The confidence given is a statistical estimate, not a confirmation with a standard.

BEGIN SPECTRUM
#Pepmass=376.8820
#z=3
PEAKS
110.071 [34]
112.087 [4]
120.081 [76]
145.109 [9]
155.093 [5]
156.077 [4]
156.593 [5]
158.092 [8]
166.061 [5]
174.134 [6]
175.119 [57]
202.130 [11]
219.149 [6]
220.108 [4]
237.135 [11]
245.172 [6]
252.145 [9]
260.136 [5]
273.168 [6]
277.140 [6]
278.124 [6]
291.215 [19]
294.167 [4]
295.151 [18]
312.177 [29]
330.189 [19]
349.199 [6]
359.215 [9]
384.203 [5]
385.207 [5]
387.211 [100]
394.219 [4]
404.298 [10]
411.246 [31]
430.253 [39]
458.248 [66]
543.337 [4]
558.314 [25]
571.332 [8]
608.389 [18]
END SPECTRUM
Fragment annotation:
175.119  y1 +R
312.177  y2 +H
156.593  y2++
411.246  y3 +V
558.314  y4 +F
202.130  b1 +(itraq4)-G
273.168  b2 +A
330.189  b3 +G
387.211  b4 +G
458.248  b5 +A
571.332  b6 +L
158.092  y1-NH3
294.167  y2-H2O
295.151  y2-NH3
394.219  y3-NH3
174.134  a1
245.172  a2
359.215  a4
430.253  a5
543.337  a6
237.135  int. VH
384.203  int. FVH
110.071  imm. H
112.087  imm. R-NH3
120.081  imm. F
145.109  cleaved tag
Call: (itraq4)-GAGGALFVHR
Probability: 0.90
Molecular formula: C48[13C]3H81N16[15N]O12
Intensity explained: 85%
Cleavages seen: 9 of 9
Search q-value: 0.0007
Taxon: Mus musculus
Precursor neutral mass: 1127.624 Da
Order taken from the database: none

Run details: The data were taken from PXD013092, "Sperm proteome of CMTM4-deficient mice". Species sampled: Mus musculus. Enzyme used for proteolysis: trypsin. Spectra were acquired on Q Exactive.